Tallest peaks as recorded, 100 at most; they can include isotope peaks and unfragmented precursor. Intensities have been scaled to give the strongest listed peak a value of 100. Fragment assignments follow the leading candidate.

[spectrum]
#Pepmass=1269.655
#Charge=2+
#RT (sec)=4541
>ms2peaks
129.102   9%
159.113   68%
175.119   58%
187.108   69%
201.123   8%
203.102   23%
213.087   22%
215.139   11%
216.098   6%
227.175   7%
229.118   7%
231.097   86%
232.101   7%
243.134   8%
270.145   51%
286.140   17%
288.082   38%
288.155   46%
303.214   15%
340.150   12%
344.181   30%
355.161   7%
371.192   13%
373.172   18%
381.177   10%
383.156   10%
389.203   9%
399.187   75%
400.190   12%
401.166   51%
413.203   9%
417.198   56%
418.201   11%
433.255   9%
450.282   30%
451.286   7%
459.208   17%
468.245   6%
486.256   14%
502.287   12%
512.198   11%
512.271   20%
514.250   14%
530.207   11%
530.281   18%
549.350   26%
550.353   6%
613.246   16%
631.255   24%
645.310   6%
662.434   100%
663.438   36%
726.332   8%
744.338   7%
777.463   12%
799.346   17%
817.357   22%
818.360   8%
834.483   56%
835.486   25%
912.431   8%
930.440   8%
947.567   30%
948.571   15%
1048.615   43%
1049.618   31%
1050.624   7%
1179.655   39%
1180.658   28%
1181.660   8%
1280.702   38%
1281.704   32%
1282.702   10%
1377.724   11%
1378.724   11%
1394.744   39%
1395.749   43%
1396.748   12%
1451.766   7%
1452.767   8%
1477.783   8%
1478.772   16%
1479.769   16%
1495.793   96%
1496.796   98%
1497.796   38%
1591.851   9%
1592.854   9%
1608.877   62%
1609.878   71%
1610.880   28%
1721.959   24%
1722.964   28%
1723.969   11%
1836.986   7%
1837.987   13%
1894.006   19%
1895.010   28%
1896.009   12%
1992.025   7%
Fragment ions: y5 at 662.43, y13+i at 1496.80, y13 at 1495.79, internal TE at 231.10, b4-H2O at 399.19, y14+i at 1609.88, b2 at 187.11, a2 at 159.11, y14 at 1608.88, y1 at 175.12, b4 at 417.20, y7 at 834.48, internal LN[+0.9840]GD at 401.17, b3-H2O at 270.15, b3 at 288.16, y12+i at 1395.75, y9 at 1048.62, y10 at 1179.66, y12 at 1394.74, y11 at 1280.70, y13+2i at 1497.80, internal N[+0.9840]GD at 288.08, y5+i at 663.44, y11+i at 1281.70, y9+i at 1049.62, y8 at 947.57, y3 at 450.28, internal TEL at 344.18, y14+2i at 1610.88, y17+i at 1895.01, y10+i at 1180.66, y15+i at 1722.96, y4 at 549.35, y7+i at 835.49, y15 at 1721.96, internal TE-CO at 203.10, b8 at 817.36, internal TE-H2O at 213.09, b5-H2O at 512.27, y17 at 1894.01, b5 at 530.28, internal TELN[+0.9840] at 459.21, b8-H2O at 799.35, internal LN[+0.9840]G at 286.14, y13-NH3 at 1478.77, y13-NH3+i at 1479.77, y2 at 303.21, y8+i at 948.57, y16+i at 1837.99, y6 at 777.46, b4-H2O+i at 400.19, y12+2i at 1396.75, y17+2i at 1896.01, a5 at 502.29, y12-NH3+i at 1378.72, b4+i at 418.20, y12-NH3 at 1377.72, internal IT at 215.14, y15+2i at 1723.97, y11+2i at 1282.70, y14-NH3+i at 1592.85, a4 at 389.20, y14-NH3 at 1591.85, y3-NH3 at 433.26, internal EL at 243.13, b9 at 930.44, b9-H2O at 912.43, internal VT at 201.12, y10+2i at 1181.66, b8+i at 818.36, y13-H2O at 1477.78, internal TE+i at 232.10, y18-NH3 at 1992.03, y16 at 1836.99, y9+2i at 1050.62, y3+i at 451.29, internal II at 227.18, internal LN[+0.9840] at 229.12, b6 at 645.31, internal TN at 216.10, y4+i at 550.35
Interpretation: SVTELN[+0.9840]GDIITNTMTLGDIVFKR
Est. probability: 0.99
Modified residues: deamidation on N6
Theoretical neutral mass: 2537.3047 Da
Matched intensity: 91%
Bond coverage: 21 of 22
From protein: Fatty acid-binding protein, liver (FABP1, P07148)
Protein positions: 100-122
Taxon: Homo sapiens
Neutral mass: 2537.295 Da

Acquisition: Derived from Homo sapiens. Sample details: clinical group: histologically normal; time: fetal; material: liver; extract: SDS-PAGE gel protein fractionation; method: gel fractionation, LTQ Orbitrap Velos; fraction: 26. Proteolytic enzyme: trypsin. Fragmentation technique: HCD.